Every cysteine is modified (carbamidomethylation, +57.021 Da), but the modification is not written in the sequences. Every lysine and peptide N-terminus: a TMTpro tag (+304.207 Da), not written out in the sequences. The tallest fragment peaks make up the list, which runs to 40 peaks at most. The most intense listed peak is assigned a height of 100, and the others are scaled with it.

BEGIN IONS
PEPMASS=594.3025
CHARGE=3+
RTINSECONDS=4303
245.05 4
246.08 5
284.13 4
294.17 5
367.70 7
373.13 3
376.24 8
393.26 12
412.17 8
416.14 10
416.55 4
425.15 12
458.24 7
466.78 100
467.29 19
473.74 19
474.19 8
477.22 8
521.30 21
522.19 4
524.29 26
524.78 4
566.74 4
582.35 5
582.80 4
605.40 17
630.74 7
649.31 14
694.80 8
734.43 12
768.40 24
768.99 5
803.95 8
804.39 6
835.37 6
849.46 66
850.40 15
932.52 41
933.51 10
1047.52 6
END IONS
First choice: ATQEDPWQQFAR
Probability: 99%
Other contenders: none in contention
Mods: only the fixed ones; Chemical formula: C73[13C]7H118N20[15N]2O24; Theoretical neutral mass: 1779.8865 Da; Precursor error: -0.5 ppm; Explained intensity: 78%; Bonds covered: 10 of 11; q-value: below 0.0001
Peak labels: 246.08 y2, 393.26 y3, 425.15 b5²⁺, 466.78 y7²⁺, 473.74 b6²⁺, 477.22 b2, 521.30 y4, 522.19 y4 iso1, 524.29 y8²⁺, 566.74 b7²⁺, 605.40 b3, 630.74 b8²⁺, 649.31 y5, 734.43 b4, 768.40 b10²⁺, 803.95 b11²⁺, 835.37 y6, 849.46 b5, 850.40 b5 iso1, 932.52 y7, 933.51 y7 iso1, 1047.52 y8

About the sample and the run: Species: Streptomyces formicae. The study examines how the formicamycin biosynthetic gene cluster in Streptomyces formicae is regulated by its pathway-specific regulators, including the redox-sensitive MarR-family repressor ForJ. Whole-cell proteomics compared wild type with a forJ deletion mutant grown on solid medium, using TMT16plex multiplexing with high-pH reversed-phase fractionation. Digest: trypsin. Mass spectrometer: Orbitrap Eclipse. Fragmentation method: CID. Fragments were measured at unit resolution, so match them within 0.5 m/z.